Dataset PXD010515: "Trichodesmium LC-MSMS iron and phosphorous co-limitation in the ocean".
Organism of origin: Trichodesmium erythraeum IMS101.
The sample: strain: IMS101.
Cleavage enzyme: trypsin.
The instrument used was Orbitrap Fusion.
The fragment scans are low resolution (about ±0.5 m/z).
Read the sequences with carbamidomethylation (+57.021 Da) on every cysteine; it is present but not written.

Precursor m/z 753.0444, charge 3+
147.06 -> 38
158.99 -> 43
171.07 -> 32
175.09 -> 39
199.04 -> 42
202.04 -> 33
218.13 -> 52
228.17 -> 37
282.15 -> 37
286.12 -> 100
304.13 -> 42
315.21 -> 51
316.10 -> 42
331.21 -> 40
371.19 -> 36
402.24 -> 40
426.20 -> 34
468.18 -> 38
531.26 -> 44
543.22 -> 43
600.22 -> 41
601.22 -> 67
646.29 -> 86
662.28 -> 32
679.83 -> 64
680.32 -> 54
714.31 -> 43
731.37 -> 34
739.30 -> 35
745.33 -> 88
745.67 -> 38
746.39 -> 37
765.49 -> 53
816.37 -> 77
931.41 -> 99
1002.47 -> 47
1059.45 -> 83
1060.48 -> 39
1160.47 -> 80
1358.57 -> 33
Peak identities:
y1	147.06
b2	175.09
y2	218.13
b3	304.13
y3	331.21
y4	402.24
y5	531.26
b12(2+) or b6-H2O	600.22
b6-NH3	601.22
y6	646.29
y14(2+)	679.83
b7-NH3	714.31
b7	731.37
y7	745.33
y8	816.37
y9	931.41
y10	1002.47
y11	1059.45
y11 isotope	1060.48
y12	1160.47
y14	1358.57
Proposed peptide: SSEINSLPAPTTGADAVDEAIAK
Estimated confidence: 99%
Mods: none
Formula: C95H157N25O38
Calculated monoisotopic mass: 2256.1121 Da
Precursor mass error: -0.3 ppm
Intensity explained: 59%
Bonds covered: 16 of 22
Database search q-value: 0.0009
Species: Trichodesmium erythraeum
Neutral mass: 2256.111 Da
Residues the ladder does not order: I4-L7, P8-A9, P10-T11